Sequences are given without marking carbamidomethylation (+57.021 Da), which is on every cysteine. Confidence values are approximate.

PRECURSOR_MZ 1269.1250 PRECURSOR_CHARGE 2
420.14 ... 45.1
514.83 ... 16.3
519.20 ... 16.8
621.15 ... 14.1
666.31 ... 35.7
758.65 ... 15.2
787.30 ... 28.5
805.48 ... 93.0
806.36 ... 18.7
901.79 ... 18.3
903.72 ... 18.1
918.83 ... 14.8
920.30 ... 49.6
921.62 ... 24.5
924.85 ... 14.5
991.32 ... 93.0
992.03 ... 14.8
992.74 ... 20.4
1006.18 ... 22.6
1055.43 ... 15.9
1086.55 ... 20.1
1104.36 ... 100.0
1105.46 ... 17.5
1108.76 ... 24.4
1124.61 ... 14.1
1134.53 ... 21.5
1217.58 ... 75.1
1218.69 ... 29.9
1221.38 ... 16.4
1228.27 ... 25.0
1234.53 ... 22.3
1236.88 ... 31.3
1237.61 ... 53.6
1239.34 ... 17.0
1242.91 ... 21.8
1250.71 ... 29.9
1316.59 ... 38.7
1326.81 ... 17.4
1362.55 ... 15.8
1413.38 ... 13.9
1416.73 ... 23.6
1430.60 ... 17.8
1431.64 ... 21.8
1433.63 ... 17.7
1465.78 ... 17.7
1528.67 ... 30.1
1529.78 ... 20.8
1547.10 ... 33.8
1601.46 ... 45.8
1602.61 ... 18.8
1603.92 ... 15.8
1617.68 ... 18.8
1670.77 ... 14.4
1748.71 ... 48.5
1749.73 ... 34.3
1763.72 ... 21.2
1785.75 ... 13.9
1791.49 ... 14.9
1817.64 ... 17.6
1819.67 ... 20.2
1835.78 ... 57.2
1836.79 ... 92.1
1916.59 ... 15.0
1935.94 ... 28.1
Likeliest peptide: NGGTATTVSM[+15.9949]GNGGVLLADSGAAVSGTR
Conf.: 90%
Other contenders: nothing close
Mods: oxidation on M10
Matched intensity: 49%
Cleavages seen: 12 of 27
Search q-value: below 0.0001
From protein: Antigen 43 (flu, P39180)
Residues: 372-399
Species: Escherichia coli
Measured neutral mass: 2536.235 Da
Labelled peaks: 420.14 (y4) | 519.20 (y5) | 787.30 (y9-H2O) | 805.48 (y9) | 806.36 (y9 13C) | 918.83 (y20++) | 920.30 (y10) | 991.32 (y11) | 1104.36 (y12) | 1105.46 (y12 13C) | 1217.58 (y13) | 1218.69 (y13 13C) | 1221.38 (b14) | 1316.59 (y14) | 1430.60 (y16) | 1433.63 (b16) | 1528.67 (b17-H2O) | 1529.78 (b17-H2O 13C) | 1617.68 (b18) | 1748.71 (y19) | 1749.73 (y19 13C) | 1819.67 (b20) | 1835.78 (y20)

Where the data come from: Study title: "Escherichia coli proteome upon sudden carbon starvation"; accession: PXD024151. Derived from Escherichia coli. Conditions of this sample: material: cells. Proteolysis was carried out with trypsin. The instrument was LTQ Orbitrap Elite, and the fragmentation method was CID. Fragment m/z values are accurate only to about 0.5.